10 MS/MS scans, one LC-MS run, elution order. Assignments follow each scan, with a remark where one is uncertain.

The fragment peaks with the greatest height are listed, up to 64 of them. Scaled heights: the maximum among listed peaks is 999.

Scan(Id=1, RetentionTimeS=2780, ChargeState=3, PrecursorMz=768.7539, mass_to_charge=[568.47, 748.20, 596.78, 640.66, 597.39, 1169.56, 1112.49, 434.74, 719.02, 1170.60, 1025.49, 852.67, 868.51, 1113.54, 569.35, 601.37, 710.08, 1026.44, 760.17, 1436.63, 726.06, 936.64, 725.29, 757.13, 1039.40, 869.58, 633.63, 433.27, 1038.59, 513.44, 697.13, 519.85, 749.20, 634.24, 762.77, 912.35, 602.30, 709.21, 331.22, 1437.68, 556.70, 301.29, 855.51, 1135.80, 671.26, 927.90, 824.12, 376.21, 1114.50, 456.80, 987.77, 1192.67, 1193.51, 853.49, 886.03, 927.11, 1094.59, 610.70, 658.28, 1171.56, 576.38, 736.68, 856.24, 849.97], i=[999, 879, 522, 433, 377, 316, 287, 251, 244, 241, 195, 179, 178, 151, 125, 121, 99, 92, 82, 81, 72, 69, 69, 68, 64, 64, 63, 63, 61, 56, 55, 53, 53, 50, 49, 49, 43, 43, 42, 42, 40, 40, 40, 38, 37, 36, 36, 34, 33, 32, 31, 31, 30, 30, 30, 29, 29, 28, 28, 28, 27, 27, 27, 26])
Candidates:
1. (+229.16)-TGP(+15.99)P(+15.99)GPSGISGPP(+15.99)GPP(+15.99)GPAGK(+229.16) (confidence 55%)
2. (+229.16)-TGPP(+15.99)GP(+15.99)SGISGPP(+15.99)GPP(+15.99)GPAGK(+229.16) (confidence 15%)
The doubt is over which residue is modified.
Peak assignments for the first candidate: y4++ (301.29), b1+ (331.22), y1+ (376.21), y2+ (433.27), y7++ (434.74), y9++ (519.85), b10++ (556.70), y10++ (568.47), b11-H2O++ (576.38), y11++ (596.78), y4+ (601.37), y4+ isotope (602.30), y12++ (640.66), y5+ (658.28), b5+ (671.26), b14-H2O++ (710.08), b14++ (719.02), y14++ (725.29), b17++ (852.67), b7+ (855.51), y7+ (868.51), y7+ isotope (869.58), b8+ (912.35), b19++ (936.64), b9+ (1025.49), b9+ isotope (1026.44), y9+ (1038.59), b10-H2O+ (1094.59), b10+ (1112.49), b10+ isotope (1113.54), b11+ (1169.56), b11+ isotope (1170.60), y11+ (1192.67), b14+ (1436.63), b14+ isotope (1437.68)

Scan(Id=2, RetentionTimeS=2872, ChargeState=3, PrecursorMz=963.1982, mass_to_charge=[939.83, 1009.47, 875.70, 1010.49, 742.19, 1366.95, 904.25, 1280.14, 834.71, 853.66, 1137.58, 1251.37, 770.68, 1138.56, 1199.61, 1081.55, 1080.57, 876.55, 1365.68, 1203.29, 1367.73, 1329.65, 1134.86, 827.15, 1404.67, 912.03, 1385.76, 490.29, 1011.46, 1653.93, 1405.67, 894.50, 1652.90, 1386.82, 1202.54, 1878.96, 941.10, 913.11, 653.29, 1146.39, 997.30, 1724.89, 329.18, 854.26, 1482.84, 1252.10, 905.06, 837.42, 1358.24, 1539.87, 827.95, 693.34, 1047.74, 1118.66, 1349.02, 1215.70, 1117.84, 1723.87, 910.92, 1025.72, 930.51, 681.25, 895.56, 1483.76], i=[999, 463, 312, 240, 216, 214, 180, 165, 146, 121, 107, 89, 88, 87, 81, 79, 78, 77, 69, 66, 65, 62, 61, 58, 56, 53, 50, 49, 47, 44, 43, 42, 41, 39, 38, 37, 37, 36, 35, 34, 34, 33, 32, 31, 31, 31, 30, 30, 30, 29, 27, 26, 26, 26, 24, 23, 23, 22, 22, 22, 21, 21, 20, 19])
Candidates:
1. (+229.16)-VGPP(+15.99)GPSGNAGPP(+15.99)GPP(+15.99)GP(+15.99)AGK(+229.16)EGGK(+229.16) (confidence 40%)
2. (+229.16)-VGPP(+15.99)GPSGNAGPP(+15.99)GP(+15.99)P(+15.99)GPAGK(+229.16)EGGK(+229.16) (confidence 25%)
The doubt is over which residue is modified.
Peak assignments for the first candidate: b1+ (329.18), y3+ (490.29), b5+ (653.29), b14-H2O++ (693.34), b15-H2O++ (742.19), b17-H2O++ (827.15), y23+++ (834.71), b7+ (837.42), b8+ (894.50), b8+ isotope (895.56), y21-H2O++ (1137.58), b22++ (1199.61), y22++ (1203.29), b12-H2O+ (1215.70), y23++ (1251.37), y24++ (1280.14), b13-NH3+ (1329.65), b14-H2O+ (1385.76), b14-H2O+ isotope (1386.82), b15-H2O+ (1482.84), b17-H2O+ (1652.90), b17-H2O+ isotope (1653.93)

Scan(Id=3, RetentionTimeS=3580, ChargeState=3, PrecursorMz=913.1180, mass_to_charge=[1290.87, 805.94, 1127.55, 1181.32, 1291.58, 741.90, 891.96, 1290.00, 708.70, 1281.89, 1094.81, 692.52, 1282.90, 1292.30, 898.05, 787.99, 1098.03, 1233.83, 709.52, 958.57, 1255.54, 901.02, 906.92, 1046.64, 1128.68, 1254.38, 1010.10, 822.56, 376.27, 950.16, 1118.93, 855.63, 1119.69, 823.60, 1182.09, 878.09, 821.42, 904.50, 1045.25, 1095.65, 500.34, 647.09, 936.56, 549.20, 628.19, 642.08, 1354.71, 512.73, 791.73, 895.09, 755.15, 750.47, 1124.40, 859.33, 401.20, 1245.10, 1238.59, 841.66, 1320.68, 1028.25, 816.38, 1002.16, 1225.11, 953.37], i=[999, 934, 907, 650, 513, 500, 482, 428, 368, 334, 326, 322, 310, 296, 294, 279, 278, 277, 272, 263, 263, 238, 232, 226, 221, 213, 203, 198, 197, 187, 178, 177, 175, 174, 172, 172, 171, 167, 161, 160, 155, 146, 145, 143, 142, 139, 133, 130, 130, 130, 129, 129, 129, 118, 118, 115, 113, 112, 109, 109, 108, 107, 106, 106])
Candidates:
1. (+229.16)-DDDGALHAAC(+57.02)QVQPSATLDAAQ(+0.98)PR (confidence 95%)
Peak assignments: y3+ (401.20), b8++ (512.73), y12++ or b10++ (628.19), b11++ (692.52), y14++ or b12++ (741.90), b13++ (805.94), b6+ (816.38), b15++ (898.05), b7+ (953.37), b19++ (1098.03), y11+ (1127.55), y11+ isotope (1128.68), b22++ (1233.83), b10+ or y12+ (1255.54), b23++ (1281.89), y13+ (1354.71)

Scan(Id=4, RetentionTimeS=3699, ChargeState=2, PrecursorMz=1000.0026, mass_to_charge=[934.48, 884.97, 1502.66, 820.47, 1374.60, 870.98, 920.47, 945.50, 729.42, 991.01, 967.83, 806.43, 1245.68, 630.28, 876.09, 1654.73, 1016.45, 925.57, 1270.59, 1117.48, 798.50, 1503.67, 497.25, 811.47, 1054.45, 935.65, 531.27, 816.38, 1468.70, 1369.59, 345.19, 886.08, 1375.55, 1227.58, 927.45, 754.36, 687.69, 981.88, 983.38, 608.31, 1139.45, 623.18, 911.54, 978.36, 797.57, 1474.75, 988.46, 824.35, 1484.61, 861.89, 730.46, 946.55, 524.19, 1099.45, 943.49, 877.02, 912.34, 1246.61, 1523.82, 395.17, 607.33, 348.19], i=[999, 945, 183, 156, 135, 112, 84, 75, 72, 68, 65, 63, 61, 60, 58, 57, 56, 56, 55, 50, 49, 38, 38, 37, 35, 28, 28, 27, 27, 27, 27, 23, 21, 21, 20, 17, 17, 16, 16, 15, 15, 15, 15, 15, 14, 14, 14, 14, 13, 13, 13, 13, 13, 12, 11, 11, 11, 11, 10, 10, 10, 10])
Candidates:
1. (+229.16)-DGEVVSEATQQ(+0.98)QHEVL (confidence 95%)
Peak assignments: b1+ (345.19), y4+ (497.25), b3+ (531.27), b4+ (630.28), b5+ (729.42), b5+ isotope (730.46), y6+ (754.36), b6-H2O+ (798.50), b6+ (816.38), b13++ (820.47), b14++ (884.97), b7-H2O+ (927.45), b15++ (934.48), b7+ (945.50), b7+ isotope (946.55), prec-H2O++ (991.01), b8+ (1016.45), y9+ (1054.45), b9+ (1117.48), b10-H2O+ (1227.58), b10+ (1245.68), b10+ isotope (1246.61), y11+ (1270.59), y12+ (1369.59), b11+ (1374.60), b11+ isotope (1375.55), y13+ (1468.70), b12-H2O+ (1484.61), b12+ (1502.66), b12+ isotope (1503.67), y15+ (1654.73)

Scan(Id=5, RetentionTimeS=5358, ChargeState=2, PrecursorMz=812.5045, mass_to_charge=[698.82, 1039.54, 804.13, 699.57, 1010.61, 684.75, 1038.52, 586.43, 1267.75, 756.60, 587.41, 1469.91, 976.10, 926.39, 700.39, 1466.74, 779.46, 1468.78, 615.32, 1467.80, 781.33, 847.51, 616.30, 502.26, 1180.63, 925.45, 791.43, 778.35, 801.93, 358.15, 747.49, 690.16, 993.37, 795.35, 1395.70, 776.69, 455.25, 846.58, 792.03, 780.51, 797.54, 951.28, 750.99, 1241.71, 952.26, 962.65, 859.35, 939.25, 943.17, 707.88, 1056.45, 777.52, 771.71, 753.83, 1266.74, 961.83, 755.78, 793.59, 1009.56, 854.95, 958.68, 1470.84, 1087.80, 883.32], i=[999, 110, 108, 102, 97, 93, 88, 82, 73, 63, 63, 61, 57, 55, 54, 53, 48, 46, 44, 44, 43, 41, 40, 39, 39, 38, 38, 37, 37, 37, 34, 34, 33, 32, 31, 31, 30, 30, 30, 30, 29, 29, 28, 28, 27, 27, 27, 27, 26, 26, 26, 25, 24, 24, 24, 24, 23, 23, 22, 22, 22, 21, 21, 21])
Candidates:
1. (+229.16)-QSGLYFIK(+229.16)PL (confidence 99%)
Peak assignments: b1+ (358.15), b3+ (502.26), y3+ (586.43), b4+ (615.32), b8++ (698.82), y4+ (699.57), y4+ isotope (700.39), b5+ (778.35), y5+ (846.58), b6+ (925.45), y6+ (1009.56), a7+ (1010.61), b7+ (1038.52), y9+ (1266.74)

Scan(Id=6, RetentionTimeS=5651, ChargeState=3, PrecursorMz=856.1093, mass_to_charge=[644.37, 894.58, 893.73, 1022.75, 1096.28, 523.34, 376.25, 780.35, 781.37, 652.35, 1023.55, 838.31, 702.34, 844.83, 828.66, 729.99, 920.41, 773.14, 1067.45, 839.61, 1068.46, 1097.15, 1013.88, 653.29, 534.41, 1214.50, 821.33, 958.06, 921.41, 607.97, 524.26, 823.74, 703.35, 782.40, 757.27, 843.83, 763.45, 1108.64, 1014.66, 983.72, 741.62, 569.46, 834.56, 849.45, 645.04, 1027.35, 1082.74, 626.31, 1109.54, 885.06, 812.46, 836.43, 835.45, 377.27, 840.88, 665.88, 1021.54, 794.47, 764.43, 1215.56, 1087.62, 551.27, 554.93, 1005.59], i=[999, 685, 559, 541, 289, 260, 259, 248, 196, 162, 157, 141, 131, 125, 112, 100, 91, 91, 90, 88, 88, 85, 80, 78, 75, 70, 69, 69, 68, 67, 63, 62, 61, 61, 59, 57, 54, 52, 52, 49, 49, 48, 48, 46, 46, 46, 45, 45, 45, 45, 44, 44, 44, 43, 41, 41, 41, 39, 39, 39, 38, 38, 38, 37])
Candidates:
1. (+229.16)-ATSNVFAM(+15.99)FDQ(+0.98)SQIQEFK(+229.16) (confidence 55%)
2. (+229.16)-ATSNVFAM(+15.99)FDQSQIQ(+0.98)EFK(+229.16) (confidence 20%)
3. (+229.16)-ATSN(+0.98)VFAM(+15.99)FDQSQIQEFK(+229.16) (confidence 10%)
The doubt is over which residue is modified.
Peak assignments for the first candidate: y1+ (376.25), y1+ isotope (377.27), y2+ (523.34), y2+ isotope (524.26), y3+ (652.35), y3+ isotope (653.29), b5+ (702.34), b5+ isotope (703.35), b11++ (729.99), b12++ (773.14), y4+ (780.35), b6+ (849.45), b14++ or y5+ (893.73), b7+ (920.41), b7+ isotope (921.41), b15++ (958.06), y6+ (1021.54), b16++ (1022.75), b8+ (1067.45), b17++ (1096.28), y7+ (1108.64), y7+ isotope (1109.54), b9+ (1214.50), b9+ isotope (1215.56)

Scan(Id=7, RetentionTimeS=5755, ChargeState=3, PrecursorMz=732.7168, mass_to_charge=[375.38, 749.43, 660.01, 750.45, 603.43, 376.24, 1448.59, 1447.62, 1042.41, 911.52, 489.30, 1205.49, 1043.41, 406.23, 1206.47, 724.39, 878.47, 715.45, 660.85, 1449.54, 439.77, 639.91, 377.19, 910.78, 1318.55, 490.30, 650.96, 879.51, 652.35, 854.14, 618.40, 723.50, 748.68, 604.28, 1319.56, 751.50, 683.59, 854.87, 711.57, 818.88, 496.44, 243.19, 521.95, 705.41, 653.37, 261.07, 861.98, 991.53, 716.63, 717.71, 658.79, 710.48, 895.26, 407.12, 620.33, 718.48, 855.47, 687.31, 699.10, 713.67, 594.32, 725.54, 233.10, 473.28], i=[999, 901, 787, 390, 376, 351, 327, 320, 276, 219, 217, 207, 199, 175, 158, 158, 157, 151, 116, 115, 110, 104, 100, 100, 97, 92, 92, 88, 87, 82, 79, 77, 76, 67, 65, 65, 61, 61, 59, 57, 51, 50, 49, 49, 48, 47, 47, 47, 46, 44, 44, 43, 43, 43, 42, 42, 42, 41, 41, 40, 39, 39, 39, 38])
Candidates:
1. (+229.16)-YEEEN(+0.98)FYLEPYLK(+229.16) (confidence 95%)
Peak assignments: y4++ (375.38), y1+ (376.24), y1+ isotope (377.19), y5++ (439.77), y2+ (489.30), y2+ isotope (490.30), y6++ (496.44), b7-H2O++ (594.32), b7++ (603.43), b8-H2O++ (650.96), y3+ (652.35), y3+ isotope (653.37), b8++ (660.01), b9-H2O++ (715.45), b9++ (724.39), y4+ (749.43), y4+ isotope (750.45), b11++ (854.14), y5+ (878.47), y5+ isotope (879.51), b5+ (895.26), b12++ (910.78), y6+ (991.53), b6+ (1042.41), b6+ isotope (1043.41), b7+ (1205.49), b7+ isotope (1206.47), b8+ (1318.55), b8+ isotope (1319.56), b9+ (1447.62), b9+ isotope (1448.59)

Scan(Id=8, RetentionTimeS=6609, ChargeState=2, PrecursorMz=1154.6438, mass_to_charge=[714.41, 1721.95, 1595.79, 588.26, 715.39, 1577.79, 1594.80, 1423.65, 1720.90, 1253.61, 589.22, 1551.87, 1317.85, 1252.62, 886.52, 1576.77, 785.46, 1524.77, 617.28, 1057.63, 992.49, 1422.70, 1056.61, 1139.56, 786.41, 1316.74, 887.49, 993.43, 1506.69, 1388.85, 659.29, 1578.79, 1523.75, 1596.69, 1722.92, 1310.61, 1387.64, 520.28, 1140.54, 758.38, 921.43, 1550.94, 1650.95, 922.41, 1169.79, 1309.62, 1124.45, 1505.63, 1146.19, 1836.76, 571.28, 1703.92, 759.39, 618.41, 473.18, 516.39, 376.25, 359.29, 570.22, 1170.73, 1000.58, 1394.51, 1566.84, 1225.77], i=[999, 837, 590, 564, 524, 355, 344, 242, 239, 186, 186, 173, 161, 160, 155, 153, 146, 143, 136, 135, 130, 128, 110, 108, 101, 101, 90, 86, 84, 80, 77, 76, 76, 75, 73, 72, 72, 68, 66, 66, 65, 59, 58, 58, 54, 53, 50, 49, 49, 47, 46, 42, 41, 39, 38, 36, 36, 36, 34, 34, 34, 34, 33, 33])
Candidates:
1. (+229.16)-ENN(+0.98)AVYAFLGLTAPPGSK(+229.16) (confidence 95%)
Peak assignments: y1+ (376.25), b2+ (473.18), y3+ (520.28), b3-H2O+ (570.22), b3-NH3+ (571.28), b3+ (588.26), b3+ isotope (589.22), y4+ (617.28), y4+ isotope (618.41), b4+ (659.29), y5+ (714.41), y5+ isotope (715.39), b5+ (758.38), b5+ isotope (759.39), y6+ (785.46), y7+ (886.52), y7+ isotope (887.49), b6+ (921.43), b7+ (992.49), b7+ isotope (993.43), y9+ (1056.61), b8+ (1139.56), b8+ isotope (1140.54), y10+ (1169.79), y10+ isotope (1170.73), b9+ (1252.62), b10+ (1309.62), y11+ (1316.74), b11+ (1422.70), b12-H2O+ (1505.63), b12-NH3+ (1506.69), b12+ (1523.75), y13+ (1550.94), a13+ (1566.84), b13-H2O+ (1576.77), b13-NH3+ (1577.79), b13-NH3+ isotope (1578.79), b13+ (1594.80), y15-NH3+ (1703.92), y15+ (1720.90)

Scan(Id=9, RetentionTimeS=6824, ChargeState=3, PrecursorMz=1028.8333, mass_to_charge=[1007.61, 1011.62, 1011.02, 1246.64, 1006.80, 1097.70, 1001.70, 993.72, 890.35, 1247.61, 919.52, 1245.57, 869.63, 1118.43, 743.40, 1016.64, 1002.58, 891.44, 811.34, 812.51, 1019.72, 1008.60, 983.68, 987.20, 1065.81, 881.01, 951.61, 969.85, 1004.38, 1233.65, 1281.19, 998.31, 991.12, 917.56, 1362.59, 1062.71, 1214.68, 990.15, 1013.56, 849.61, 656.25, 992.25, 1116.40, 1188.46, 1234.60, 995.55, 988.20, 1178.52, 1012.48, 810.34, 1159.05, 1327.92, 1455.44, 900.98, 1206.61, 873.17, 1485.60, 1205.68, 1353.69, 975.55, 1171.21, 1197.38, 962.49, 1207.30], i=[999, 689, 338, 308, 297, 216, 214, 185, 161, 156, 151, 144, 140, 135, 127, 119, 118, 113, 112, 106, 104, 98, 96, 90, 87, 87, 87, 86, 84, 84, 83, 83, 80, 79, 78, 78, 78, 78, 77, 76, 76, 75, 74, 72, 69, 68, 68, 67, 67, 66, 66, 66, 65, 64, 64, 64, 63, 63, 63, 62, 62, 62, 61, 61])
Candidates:
1. (+229.16)-ALM(+15.99)FMQWGQFIDHDLDFSPESPAR as its M+1 isotope (confidence 40%)
2. (+229.16)-ALMFM(+15.99)QWGQFIDHDLDFSPESPAR as its M+1 isotope (confidence 25%)
The doubt is over which residue is modified.
Peak assignments for the first candidate: y6+ (656.25), y7+ or y13++ (743.40), a5+ (811.34), y8+ (890.35), y8+ isotope (891.44), b14++ (983.68), b16++ (1097.70), y10+ (1118.43), b17++ (1171.21), y20++ (1188.46), b18++ (1214.68), y11+ (1233.65), y11+ isotope (1234.60)

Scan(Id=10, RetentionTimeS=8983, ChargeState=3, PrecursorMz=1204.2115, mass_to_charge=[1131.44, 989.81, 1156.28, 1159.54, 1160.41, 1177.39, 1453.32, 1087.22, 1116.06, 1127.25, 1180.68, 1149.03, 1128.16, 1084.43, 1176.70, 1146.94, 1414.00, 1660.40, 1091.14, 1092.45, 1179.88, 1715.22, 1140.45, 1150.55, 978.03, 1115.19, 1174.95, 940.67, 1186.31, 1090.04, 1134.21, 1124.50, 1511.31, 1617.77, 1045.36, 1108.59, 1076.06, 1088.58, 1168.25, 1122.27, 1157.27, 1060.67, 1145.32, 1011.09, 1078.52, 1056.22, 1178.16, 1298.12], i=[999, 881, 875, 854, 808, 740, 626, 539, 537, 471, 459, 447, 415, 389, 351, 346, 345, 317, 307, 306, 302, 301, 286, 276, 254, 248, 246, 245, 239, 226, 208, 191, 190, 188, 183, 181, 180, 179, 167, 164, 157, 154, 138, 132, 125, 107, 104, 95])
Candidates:
1. (+229.16)-SSPSSVTN(+0.98)SSYDGESDSQHHLSC(+57.02)EPVSQTNR as its M+1 isotope (confidence 45%)
Peak assignments: y18++ (1056.22), y19++ (1084.43), b19++ (1092.45), y10+ (1177.39)

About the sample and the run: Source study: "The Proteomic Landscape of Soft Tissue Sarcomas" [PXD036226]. Sample source (organism): Homo sapiens. FFPE deparaffinisation, heat lysis, FASP trypsin digestion, TMT 11-plex labelling with pooled reference (131C), high-pH reversed-phase fractionation into 10 fractions, nanoLC on C18 50 cm, Orbitrap Fusion Lumos SPS-MS3. The sample: material: formalin-fixed paraffin-embedded tumour tissue; clinical group: soft tissue sarcoma; mixed: 10 sarcoma patient samples plus pooled reference; fraction: high-pH fraction 05. The protease here was trypsin. The instrument in this experiment was Orbitrap Fusion Lumos; ions were fragmented by CID. Fragment masses are of low resolution, good to about 0.5 m/z.